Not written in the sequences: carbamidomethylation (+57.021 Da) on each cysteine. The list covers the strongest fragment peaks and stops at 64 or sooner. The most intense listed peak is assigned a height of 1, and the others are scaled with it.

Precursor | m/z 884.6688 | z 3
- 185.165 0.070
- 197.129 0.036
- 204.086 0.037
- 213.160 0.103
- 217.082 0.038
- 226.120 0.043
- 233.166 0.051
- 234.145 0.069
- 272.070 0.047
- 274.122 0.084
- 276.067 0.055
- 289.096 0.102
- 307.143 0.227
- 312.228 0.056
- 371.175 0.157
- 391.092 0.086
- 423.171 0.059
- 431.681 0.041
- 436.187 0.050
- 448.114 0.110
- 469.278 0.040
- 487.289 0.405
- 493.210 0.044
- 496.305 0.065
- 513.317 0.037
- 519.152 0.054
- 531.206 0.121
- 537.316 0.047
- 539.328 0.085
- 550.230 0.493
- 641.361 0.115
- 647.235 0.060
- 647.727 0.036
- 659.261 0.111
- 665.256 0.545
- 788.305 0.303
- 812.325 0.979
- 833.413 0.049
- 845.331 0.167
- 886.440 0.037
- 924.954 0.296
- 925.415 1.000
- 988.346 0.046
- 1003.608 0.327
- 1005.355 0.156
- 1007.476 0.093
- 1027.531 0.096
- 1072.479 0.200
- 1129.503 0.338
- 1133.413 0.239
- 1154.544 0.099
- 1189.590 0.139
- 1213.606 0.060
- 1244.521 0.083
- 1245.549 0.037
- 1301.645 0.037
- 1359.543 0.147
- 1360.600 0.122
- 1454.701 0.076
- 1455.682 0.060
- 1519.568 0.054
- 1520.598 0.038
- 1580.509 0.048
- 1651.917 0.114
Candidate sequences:
1. CPLCQEGCQCDDGFLFDGGECK, 99%
Mods: only the fixed ones
Precursor mass error: -0.4 ppm
Share of listed intensity explained: 66%
Bonds covered: 18 of 21
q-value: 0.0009
Precursor neutral mass: 2650.985 Da
Fragment matches: 307.143 y2; 436.187 y3; 493.210 y4; 550.230 y5; 665.256 y6; 812.325 y7; 925.415 y8; 1072.479 y9; 1129.503 y10; 1244.521 y11; 1359.543 y12; 1519.568 y13; 371.175 b3; 531.206 b4; 659.261 b5; 788.305 b6; 845.331 b7; 1005.355 b8; 1133.413 b9; 1580.509 b13; 647.235 y6-18; 988.346 b8-17; 274.122 int. LC; 276.067 int. CD; 289.096 int. CQ; 391.092 int. CDD; 448.114 int. CDDG; 519.152 int. QCDD

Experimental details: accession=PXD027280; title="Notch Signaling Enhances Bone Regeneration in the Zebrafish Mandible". Source species: Danio rerio. Sample conditions: material: regenerating mandible tissue. Protease used: trypsin. Instrument = Q Exactive HF. Charge deconvolution was applied to those fragments whose charge was readable.